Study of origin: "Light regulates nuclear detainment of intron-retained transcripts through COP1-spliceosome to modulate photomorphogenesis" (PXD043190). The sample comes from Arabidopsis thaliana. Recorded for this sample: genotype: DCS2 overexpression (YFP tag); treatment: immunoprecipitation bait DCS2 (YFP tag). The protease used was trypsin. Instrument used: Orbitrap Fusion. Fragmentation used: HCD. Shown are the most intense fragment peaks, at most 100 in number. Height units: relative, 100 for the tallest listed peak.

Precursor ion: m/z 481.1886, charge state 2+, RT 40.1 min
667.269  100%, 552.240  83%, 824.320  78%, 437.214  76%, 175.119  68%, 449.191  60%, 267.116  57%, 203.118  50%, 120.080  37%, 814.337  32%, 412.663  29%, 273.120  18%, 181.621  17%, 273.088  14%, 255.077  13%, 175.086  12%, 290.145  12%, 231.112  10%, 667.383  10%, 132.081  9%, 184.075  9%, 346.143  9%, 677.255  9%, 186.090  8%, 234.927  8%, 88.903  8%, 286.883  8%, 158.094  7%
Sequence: M(ox)FDDFDR
Probability correct: 99%
Mods: oxidation on M1; Formula: C41H56N10O15S; Precursor mass error: -2.2 ppm; Cleavages seen: 6 of 6; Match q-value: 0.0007; Neutral mass: 960.363 Da; Termini: one end was not made by the enzyme; Order not fixed by the main ion series: none
Annotation:
120.08 → imm. F
158.09 → y1-17
175.12 → y1
231.11 → b2-64
267.12 → a2
273.12 → y2-17
290.15 → y2
437.21 → y3
449.19 → precursor-64(2+)
552.24 → y4
667.27 → y5
814.34 → y6